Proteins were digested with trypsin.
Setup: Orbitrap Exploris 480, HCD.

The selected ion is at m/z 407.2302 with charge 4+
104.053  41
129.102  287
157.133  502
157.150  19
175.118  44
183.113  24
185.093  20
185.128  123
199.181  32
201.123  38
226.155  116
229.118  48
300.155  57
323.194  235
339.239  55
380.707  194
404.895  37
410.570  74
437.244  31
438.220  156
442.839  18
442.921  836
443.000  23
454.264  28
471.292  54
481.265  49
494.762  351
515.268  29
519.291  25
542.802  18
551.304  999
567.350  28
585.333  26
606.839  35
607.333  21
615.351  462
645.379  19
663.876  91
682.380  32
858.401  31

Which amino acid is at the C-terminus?
Arginine [R].

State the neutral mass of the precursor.
Neutral mass: 1624.892 Da; formula: (m/z − 1.00728) × 4.

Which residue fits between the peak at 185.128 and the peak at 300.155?
Spacing 115.027 -> aspartate (D), residue mass 115.027.

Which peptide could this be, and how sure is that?
AIDPKLIDDLNSRR [99%]

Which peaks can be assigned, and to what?
175.118 y1
645.379 y5
323.194 y5^2
380.707 y6^2
438.220 y7^2
494.762 y8^2
551.304 y9^2
615.351 y10^2
410.570 y10^3
663.876 y11^2
442.921 y11^3
481.265 y12^3
185.128 b2
300.155 b3
515.268 y4-17
858.401 y7-17
606.839 y10-17^2
157.133 a2
201.123 internal ID-28
226.155 internal PK
229.118 internal ID
339.239 internal PKL
454.264 internal IDPK
567.350 internal PKLID
682.380 internal PKLIDD

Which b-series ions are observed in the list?
b2 and b3.

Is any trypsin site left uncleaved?
2, located after K5 and R13.

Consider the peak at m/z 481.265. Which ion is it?
The ion observed at m/z 481.265 is y12^3. It represents the last 12 residues (DPKLIDDLNSRR), charge 3+.

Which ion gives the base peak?
That peak, m/z 551.304, is y9^2: the last 9 residues (LIDDLNSRR), charge 2+.